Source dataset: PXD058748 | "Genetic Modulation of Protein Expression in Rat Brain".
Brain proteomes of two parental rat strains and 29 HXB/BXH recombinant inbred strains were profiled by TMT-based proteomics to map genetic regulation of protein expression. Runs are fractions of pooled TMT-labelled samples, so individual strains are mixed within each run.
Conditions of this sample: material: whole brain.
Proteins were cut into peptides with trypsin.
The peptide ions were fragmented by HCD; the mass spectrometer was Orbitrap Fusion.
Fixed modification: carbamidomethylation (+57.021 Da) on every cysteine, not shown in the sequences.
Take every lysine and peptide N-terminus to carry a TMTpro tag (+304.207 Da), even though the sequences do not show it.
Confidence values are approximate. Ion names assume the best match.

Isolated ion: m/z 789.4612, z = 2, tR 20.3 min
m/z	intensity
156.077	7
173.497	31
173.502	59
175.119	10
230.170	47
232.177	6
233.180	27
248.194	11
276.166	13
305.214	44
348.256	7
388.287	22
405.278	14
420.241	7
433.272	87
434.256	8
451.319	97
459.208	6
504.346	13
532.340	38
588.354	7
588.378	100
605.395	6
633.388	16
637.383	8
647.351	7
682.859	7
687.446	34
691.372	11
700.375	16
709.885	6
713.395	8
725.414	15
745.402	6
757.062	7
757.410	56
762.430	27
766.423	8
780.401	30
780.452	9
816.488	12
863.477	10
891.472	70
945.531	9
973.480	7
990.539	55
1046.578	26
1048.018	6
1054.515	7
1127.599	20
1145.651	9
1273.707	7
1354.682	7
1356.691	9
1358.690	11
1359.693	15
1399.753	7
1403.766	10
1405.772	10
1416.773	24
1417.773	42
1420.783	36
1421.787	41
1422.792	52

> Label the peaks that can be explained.
| m/z | ion |
|---|---|
| 451.319 | y1 |
| 588.378 | y2 |
| 687.446 | y3 |
| 816.488 | y4 |
| 945.531 | y5 |
| 1046.578 | y6 |
| 1145.651 | y7 |
| 433.272 | b1 |
| 532.340 | b2 |
| 633.388 | b3 |
| 762.430 | b4 |
| 891.472 | b5 |
| 990.539 | b6 |
| 1127.599 | b7 |
| 745.402 | b4-NH3 |
| 405.278 | a1 |
| 504.346 | a2 |
| 605.395 | a3 |
| 863.477 | a5 |
| 780.452 | p-H2O(2+) |
| 459.208 | int(VTEE) |
| 305.214 | tag ion |

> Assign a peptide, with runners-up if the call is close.
QVTEEVHK 99%